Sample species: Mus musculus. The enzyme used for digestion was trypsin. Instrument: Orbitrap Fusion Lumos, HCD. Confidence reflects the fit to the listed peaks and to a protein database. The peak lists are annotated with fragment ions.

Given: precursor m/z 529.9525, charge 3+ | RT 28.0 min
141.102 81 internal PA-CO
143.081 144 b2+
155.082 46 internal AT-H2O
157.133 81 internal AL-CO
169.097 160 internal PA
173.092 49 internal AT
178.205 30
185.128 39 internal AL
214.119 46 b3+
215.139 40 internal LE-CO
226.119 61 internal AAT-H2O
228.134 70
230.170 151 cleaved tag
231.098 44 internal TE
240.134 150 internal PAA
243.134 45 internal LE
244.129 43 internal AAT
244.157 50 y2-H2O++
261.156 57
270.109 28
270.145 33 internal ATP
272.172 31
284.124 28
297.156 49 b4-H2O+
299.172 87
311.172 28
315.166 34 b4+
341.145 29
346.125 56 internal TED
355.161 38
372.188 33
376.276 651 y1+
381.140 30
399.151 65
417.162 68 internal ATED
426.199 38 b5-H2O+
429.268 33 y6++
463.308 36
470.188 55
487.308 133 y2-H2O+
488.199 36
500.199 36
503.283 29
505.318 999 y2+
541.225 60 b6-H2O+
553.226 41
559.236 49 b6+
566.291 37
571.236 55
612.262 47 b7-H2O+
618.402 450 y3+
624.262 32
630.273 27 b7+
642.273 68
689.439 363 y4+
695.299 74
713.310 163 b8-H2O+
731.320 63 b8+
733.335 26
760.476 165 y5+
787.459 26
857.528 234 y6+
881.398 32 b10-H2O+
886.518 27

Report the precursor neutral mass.
First m/z − 1.00728, then × 3: 1586.836 Da.

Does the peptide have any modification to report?
Yes. Modification(s): a TMT 6/10/11-plex tag on K14.

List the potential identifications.
AAATEDATPAALEK[TMT6plex] [0.99]

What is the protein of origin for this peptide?
Hepatic sodium/bile acid cotransporter (Slc10a1, O08705), residues 323 to 336.

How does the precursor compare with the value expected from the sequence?
Calculated m/z 529.9524 implies an error of +0.1 ppm.

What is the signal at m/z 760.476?
For m/z 760.476, the assignment is y5+: the last 5 residues (AALEK), charge 1+.